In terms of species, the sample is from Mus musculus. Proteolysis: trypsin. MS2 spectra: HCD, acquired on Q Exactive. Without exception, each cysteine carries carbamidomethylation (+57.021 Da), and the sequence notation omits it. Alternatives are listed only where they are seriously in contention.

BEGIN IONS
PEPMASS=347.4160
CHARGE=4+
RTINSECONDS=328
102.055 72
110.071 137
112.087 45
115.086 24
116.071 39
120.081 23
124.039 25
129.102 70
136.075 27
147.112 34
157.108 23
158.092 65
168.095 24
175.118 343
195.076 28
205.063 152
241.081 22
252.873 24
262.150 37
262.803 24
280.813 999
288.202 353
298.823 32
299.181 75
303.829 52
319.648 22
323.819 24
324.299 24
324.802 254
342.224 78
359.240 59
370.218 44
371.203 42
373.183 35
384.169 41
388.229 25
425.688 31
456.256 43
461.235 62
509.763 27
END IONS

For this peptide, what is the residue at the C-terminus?
Residue: arginine (R).

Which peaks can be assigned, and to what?
y2 = 288.202 | y1 = 175.118 | imm. H = 110.071 | imm. E = 102.055 | y1-NH3 = 158.092 | y3 = 359.240 | imm. R-NH3 = 112.087 | y4-NH3 = 456.256 | b6²⁺ = 384.169 | y1-H2O = 157.108 | b5²⁺ = 319.648

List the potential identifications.
KNHEEEM(+15.99)NALR [very high, 99%]

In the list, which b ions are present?
b5 and b6.